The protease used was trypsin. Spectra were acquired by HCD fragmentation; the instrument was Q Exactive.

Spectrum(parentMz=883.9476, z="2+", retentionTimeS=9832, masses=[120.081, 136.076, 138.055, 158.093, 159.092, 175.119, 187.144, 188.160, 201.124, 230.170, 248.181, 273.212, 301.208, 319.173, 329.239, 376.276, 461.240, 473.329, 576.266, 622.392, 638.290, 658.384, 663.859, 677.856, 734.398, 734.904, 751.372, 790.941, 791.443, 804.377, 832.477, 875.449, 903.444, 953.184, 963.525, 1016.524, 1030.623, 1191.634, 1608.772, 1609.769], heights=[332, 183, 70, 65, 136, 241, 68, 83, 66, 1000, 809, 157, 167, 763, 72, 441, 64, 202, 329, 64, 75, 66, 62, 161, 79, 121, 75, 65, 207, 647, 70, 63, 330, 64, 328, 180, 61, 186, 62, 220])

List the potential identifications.
1. [TMT6plex]-AC[Carbamidomethyl]N[Deamidated]LDVILGFDGSR, probability 0.99

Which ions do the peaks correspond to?
120.081 [imm(F)] | 158.093 [y1-NH3] | 175.119 [y1] | 230.170 [cleaved tag] | 273.212 [a1] | 301.208 [b1] | 319.173 [y3] | 461.240 [b2] | 576.266 [b3] | 638.290 [y6] | 751.372 [y7] | 804.377 [b5] | 875.449 [a6] | 903.444 [b6] | 963.525 [y9] | 1016.524 [b7] | 1191.634 [y11]

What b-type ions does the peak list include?
b1, b2, b3, b5, b6 and b7.

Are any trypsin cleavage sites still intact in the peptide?
Missed cleavages: none.

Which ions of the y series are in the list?
y1, y3, y6, y7, y9 and y11.